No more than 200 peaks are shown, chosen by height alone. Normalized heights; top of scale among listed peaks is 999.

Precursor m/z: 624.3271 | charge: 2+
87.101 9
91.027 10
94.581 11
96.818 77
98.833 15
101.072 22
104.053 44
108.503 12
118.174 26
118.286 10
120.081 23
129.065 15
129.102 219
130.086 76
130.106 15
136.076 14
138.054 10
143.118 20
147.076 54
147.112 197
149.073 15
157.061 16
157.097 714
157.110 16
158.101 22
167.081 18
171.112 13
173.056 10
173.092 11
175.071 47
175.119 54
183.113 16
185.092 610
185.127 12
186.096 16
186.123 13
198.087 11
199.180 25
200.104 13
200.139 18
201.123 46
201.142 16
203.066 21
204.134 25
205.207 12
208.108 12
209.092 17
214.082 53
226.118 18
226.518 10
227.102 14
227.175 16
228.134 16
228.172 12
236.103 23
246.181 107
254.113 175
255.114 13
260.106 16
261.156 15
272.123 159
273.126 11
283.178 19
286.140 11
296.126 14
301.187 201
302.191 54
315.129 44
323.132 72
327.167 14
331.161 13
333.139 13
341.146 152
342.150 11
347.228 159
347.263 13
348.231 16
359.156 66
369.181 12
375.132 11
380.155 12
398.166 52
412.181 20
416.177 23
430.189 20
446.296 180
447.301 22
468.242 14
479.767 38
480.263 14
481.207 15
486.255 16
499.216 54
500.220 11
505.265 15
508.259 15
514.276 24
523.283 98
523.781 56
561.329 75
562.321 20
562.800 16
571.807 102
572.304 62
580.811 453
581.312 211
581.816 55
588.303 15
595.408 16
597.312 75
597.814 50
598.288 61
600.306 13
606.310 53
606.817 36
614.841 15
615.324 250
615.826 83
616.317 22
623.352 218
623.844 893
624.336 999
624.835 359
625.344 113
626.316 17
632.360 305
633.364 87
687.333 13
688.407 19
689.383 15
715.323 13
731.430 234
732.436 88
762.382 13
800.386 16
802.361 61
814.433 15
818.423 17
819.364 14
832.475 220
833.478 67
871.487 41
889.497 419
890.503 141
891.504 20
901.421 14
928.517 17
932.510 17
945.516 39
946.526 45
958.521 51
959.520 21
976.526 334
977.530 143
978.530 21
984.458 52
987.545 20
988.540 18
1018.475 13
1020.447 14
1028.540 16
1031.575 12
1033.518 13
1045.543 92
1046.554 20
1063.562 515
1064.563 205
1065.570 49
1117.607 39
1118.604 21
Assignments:
| m/z | ion |
|---|---|
| 147.112 | y1+ +K |
| 246.181 | y2+ +V |
| 347.228 | y3+ +T |
| 446.296 | y4+ +V |
| 561.329 | y5+ +D |
| 632.360 | y6+ +A |
| 731.430 | y7+ +V |
| 832.475 | y8+ +T |
| 889.497 | y9+ +G |
| 976.526 | y10+ +S |
| 1063.562 | y11+ +S |
| 580.811 | y12++ +P |
| 185.092 | b2+ +SP |
| 272.123 | b3+ +S |
| 359.156 | b4+ +S |
| 416.177 | b5+ +G |
| 687.333 | b8+ +TVA |
| 802.361 | b9+ +D |
| 901.421 | b10+ +V |
| 129.102 | y1-H2O+ |
| 130.086 | y1-NH3+ |
| 228.172 | y2-H2O+ |
| 871.487 | y9-H2O+ |
| 958.521 | y10-H2O+ |
| 479.767 | y10-H2O++ |
| 1045.543 | y11-H2O+ |
| 523.283 | y11-H2O++ |
| 571.807 | y12-H2O++ |
| 167.081 | b2-H2O+ |
| 254.113 | b3-H2O+ |
| 341.146 | b4-H2O+ |
| 398.166 | b5-H2O+ |
| 499.216 | b6-H2O+ |
| 598.288 | b7-H2O+ |
| 984.458 | b11-H2O+ |
| 157.097 | a2+ |
| 331.161 | a4+ |
| 615.324 | precursor-H2O++ |
| 143.118 | VA-CO internal |
| 147.076 | SS-CO internal |
| 157.061 | SS-H2O internal |
| 171.112 | VA internal |
| 175.071 | SS internal |
| 183.113 | TV-H2O internal |
| 201.123 | TV internal |
| 286.140 | VAD internal |
| 333.139 | SSGT internal |
| 430.189 | PSSGT internal |
| 130.106 | y1-H2O+ M+1 |
| 158.101 | a2+ M+1 |
| 186.096 | b2+ M+1 |
| 255.114 | b3-H2O+ M+1 |
| 273.126 | b3+ M+1 |
| 342.150 | b4-H2O+ M+1 |
| 348.231 | y3+ M+1 |
| 447.301 | y4+ M+1 |
| 500.220 | b6-H2O+ M+1 |
| 523.781 | y11-H2O++ M+1 |
| 572.304 | y12-H2O++ M+1 |
| 581.312 | y12++ M+1 |
| 581.816 | y12++ M+2 |
| 615.826 | precursor-H2O++ M+1 |
| 633.364 | y6+ M+1 |
| 732.436 | y7+ M+1 |
| 833.478 | y8+ M+1 |
| 890.503 | y9+ M+1 |
| 891.504 | y9+ M+2 |
| 959.520 | y10-H2O+ M+1 |
| 977.530 | y10+ M+1 |
| 978.530 | y10+ M+2 |
| 1046.554 | y11-H2O+ M+1 |
| 1064.563 | y11+ M+1 |
| 1065.570 | y11+ M+2 |
Best hit: SPSSGTVADVTVK
Posterior probability: 99%
Modifications: none
Chemical formula: C52H90N14O21
Matched intensity: 63%
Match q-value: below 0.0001
Precursor neutral mass: 1246.640 Da
Residues whose order the peaks leave open: none

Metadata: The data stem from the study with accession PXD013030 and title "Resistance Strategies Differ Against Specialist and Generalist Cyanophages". The sample: organism: Synechococcus; treatment: cyanophage infection. Proteins were cut into peptides with trypsin. Spectra were recorded on Q Exactive using HCD fragmentation.